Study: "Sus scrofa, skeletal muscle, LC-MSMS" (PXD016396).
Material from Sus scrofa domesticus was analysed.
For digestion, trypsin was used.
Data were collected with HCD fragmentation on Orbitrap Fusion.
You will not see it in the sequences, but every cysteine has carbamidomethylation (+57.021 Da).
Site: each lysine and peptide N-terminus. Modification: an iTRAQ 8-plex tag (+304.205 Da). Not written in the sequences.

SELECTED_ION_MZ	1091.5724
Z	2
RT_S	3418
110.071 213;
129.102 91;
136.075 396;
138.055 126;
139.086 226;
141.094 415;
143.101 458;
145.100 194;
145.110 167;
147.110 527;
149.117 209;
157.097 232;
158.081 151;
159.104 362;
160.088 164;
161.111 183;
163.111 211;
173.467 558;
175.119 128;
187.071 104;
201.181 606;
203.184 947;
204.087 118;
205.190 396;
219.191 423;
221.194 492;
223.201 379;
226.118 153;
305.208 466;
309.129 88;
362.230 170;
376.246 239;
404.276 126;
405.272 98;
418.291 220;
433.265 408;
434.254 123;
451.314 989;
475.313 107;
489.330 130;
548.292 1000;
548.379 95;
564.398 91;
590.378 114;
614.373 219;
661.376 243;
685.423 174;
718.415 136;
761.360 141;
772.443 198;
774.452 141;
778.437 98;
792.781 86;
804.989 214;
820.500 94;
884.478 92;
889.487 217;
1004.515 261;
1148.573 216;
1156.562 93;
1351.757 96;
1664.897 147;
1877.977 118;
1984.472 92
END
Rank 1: QDILDDSGYVSAYK (confidence 99%)
Modifications: only the fixed ones | Calculated mass: 2181.1415 Da | Mass error: -5.1 ppm | Matched intensity: 31% | Bonds covered: 11 of 13 | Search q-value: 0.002 | Protein's organism: Sus scrofa | Order not fixed by the main ion series: S7-G8, Y9-V10
Assignments:
mz,ion
548.292,b(2)
451.314,y(1)
305.208,intact tag
433.265,b(1)
136.075,Imm-Y
1004.515,b(6)
661.376,b(3)
614.373,y(2)
889.487,b(5)
1148.573,b(8)
772.443,y(4)
685.423,y(3)
774.452,b(4)
405.272,a(1)